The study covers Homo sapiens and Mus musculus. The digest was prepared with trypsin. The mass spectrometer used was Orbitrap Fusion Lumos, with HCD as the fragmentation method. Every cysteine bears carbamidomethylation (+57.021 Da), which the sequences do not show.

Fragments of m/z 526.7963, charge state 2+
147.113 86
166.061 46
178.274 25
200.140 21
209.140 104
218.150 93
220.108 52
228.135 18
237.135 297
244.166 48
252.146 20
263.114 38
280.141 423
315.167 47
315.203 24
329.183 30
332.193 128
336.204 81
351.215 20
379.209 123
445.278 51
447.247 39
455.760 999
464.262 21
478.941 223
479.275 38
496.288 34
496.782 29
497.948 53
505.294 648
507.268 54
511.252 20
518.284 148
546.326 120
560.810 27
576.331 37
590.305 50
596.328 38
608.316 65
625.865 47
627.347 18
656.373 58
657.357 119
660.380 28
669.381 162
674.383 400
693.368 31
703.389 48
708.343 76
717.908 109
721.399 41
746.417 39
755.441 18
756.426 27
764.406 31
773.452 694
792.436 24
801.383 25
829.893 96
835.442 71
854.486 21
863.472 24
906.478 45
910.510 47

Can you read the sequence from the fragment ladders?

For precursor m/z 526.7963 and charge 2+: neutral mass 1051.578 Da.

The y ions, taken from the C-terminus, build up from water plus a proton (19.018):
y1 147.113: +128.095 = K
y2 218.150: +71.037 = A
y3 332.193: +114.043 = N
y4 445.278: +113.085 = L/I
y5 546.326: +101.048 = T
y6 674.383: +128.057 = Q
y7 773.452: +99.069 = V
y8 910.510: +137.058 = H
Gap from the last y ion to MH+: 142.08 = perhaps A + A

b ladder (N-terminus first), start = proton (1.007):
b(n) 280.141: +279.134 = a stretch that the mass alone does not identify
b(n) 379.209: +99.068 = V
b(n) 507.268: +128.059 = Q
b(n) 608.316: +101.048 = T
b(n) 721.399: +113.083 = L/I
b(n) 835.442: +114.043 = N
b(n) 906.478: +71.036 = A
MH+ - H2O - last b ion: 128.10 = K

Combined: <gap 142.08>HVQTLNAK. These steps give only the mass of each gap. L is written for L/I.

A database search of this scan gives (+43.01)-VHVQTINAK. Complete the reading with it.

142.08 = (+43.01)-V (calculated 142.074)
Calculated mass 1051.577 Da; observed 1051.578 Da.

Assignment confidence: 85%
Explained peaks:
- 147.113: y1 +K
- 218.150: y2 +A
- 332.193: y3 +N
- 445.278: y4 +I
- 546.326: y5 +T
- 674.383: y6 +Q
- 773.452: y7 +V
- 910.510: y8 +H
- 455.760: y8(2+)
- 280.141: b2 +(+43.01)-VH
- 379.209: b3 +V
- 507.268: b4 +Q
- 608.316: b5 +T
- 721.399: b6 +I
- 835.442: b7 +N
- 906.478: b8 +A
- 200.140: y2-18
- 315.167: y3-17
- 656.373: y6-18
- 657.357: y6-17
- 329.183: y6-17(2+)
- 755.441: y7-18
- 756.426: y7-17
- 447.247: y8-17(2+)
- 590.305: b5-18
- 703.389: b6-18
- 252.146: a2
- 351.215: a3
- 479.275: a4
- 518.284: prec-17(2+)
- 209.140: internal-HV-28
- 228.135: internal-VQ
- 237.135: internal-HV